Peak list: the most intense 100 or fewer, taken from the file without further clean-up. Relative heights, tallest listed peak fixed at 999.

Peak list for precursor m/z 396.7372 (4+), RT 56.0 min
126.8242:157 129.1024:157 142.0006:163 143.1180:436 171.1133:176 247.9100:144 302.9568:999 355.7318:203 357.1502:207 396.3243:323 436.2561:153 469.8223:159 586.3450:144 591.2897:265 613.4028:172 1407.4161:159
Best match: GLPDAHLGLPPGLAKK, 90%
Elemental formula: C73H122N20O19
Theoretical neutral mass: 1582.9195 Da
Precursor mass error: +0.1 ppm
Backbone bonds with an ion: 4 of 15
Protein: Protein Wiz (WIZ, O95785)
Protein positions: 919-934
Taxon: Homo sapiens
Measured neutral mass: 1582.920 Da
Annotation: 129.10 -> y1-H2O, 143.12 -> a2, 171.11 -> b2, 355.73 -> y7++, 436.26 -> int. PPGLA, 591.29 -> b6, 613.40 -> y6

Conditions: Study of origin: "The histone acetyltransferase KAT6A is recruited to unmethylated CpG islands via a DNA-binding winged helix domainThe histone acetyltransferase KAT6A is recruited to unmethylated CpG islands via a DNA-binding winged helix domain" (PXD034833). Species: Homo sapiens. Recorded for this sample: strain: HEK293; material: cells; extract: FLAG immunoprecipitation. For digestion, trypsin was used. Acquisition: HCD on Q Exactive HF.